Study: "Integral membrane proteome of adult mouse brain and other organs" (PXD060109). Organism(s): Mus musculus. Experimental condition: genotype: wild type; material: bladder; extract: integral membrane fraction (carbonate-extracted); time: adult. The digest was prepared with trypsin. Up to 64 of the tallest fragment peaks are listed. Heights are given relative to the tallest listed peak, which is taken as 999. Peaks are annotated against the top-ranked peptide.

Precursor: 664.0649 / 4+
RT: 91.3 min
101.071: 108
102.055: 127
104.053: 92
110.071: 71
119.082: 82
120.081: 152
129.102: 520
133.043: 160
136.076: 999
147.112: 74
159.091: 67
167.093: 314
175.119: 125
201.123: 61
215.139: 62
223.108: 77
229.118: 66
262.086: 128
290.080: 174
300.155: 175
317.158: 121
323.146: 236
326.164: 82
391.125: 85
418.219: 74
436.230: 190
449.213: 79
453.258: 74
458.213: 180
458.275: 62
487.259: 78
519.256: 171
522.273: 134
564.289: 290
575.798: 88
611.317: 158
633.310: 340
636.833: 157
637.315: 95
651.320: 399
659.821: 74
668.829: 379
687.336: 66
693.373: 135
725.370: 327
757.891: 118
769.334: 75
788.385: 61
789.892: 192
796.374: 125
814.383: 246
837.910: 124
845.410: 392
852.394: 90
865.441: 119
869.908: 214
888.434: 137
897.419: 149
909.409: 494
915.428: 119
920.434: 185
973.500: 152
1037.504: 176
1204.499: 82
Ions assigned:
175.119  y1 +R
522.273  y4 +SLM[Oxidation]
852.394  y7 +TND
909.409  y8 +G
1037.504  y9 +K
519.256  y9²⁺
575.798  y10²⁺ +L
611.317  y11²⁺ +A
668.829  y12²⁺ +D
725.370  y13²⁺ +I
789.892  y14²⁺ +E
869.908  y15²⁺ +C[Carbamidomethyl]
920.434  y16²⁺ +T
323.146  b2 +H[Carbamidomethyl]Q
436.230  b3 +I
564.289  b4 +Q
651.320  b5 +S
326.164  b5²⁺
814.383  b6 +Y
915.428  b7 +T
1204.499  b9 +C[Carbamidomethyl]E
458.275  y4-CH4SO
788.385  y7-CH4SO
845.410  y8-CH4SO
973.500  y9-CH4SO
487.259  y9-CH4SO²⁺
636.833  y12-CH4SO²⁺
693.373  y13-CH4SO²⁺
757.891  y14-CH4SO²⁺
837.910  y15-CH4SO²⁺
888.434  y16-CH4SO²⁺
418.219  b3-H2O
633.310  b5-H2O
317.158  b5-H2O²⁺
796.374  b6-H2O
897.419  b7-H2O
449.213  b7-H2O²⁺
167.093  a1
201.123  int. SL
229.118  int. ID
262.086  int. TC[Carbamidomethyl]
290.080  int. C[Carbamidomethyl]E
300.155  int. IDA
391.125  int. TC[Carbamidomethyl]E
101.071  Imm-Q
102.055  Imm-E
104.053  Imm-M
110.071  Imm-H
133.043  Imm-C(cam)
136.076  Imm-Y
Possible sequences: {"H[Carbamidomethyl]QIQSYTC[Carbamidomethyl]EIDALKGTNDSLM[Oxidation]R": "low, 50%", "[Carbamidomethyl]-HQIQSYTC[Carbamidomethyl]EIDALKGTNDSLM[Oxidation]R": "very low, 20%"}
These differ only in where the modification sits.